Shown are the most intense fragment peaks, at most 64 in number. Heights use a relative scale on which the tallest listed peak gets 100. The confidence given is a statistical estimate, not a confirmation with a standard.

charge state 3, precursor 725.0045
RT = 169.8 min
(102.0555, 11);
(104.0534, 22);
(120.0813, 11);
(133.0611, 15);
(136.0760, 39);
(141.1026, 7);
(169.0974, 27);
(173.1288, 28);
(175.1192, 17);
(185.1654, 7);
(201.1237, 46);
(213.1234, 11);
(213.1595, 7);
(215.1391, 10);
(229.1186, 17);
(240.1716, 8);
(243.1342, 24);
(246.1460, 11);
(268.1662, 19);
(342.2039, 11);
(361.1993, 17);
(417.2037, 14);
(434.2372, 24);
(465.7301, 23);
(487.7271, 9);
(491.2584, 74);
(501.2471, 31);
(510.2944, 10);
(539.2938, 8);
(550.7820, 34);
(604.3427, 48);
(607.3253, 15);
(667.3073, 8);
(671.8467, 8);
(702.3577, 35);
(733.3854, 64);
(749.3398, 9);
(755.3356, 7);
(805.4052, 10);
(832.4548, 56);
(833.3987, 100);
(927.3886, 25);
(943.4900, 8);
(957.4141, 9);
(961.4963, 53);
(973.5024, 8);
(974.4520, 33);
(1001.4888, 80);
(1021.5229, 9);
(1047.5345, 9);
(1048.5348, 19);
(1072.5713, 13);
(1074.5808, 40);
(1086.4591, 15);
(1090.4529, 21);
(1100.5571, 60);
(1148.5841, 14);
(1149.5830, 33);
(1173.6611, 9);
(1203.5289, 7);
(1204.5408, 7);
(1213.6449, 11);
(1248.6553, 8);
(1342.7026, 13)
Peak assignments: 102.0555 [Imm-E], 104.0534 [Imm-M], 136.0760 [Imm-Y], 175.1192 [y1], 361.1993 [y2], 487.7271 [y7²⁺], 749.3398 [y5], 755.3356 [b6], 957.4141 [b8], 974.4520 [y7], 1086.4591 [b9]
Possible peptides:
1) PHEYLDMAELPQSWDWR 70%
Measured neutral mass: 2171.992 Da

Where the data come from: Sample details: organism: Gallus gallus; fraction: high-pH fraction 7. The digest was prepared with trypsin. Note that the data were acquired on Q Exactive with HCD fragmentation.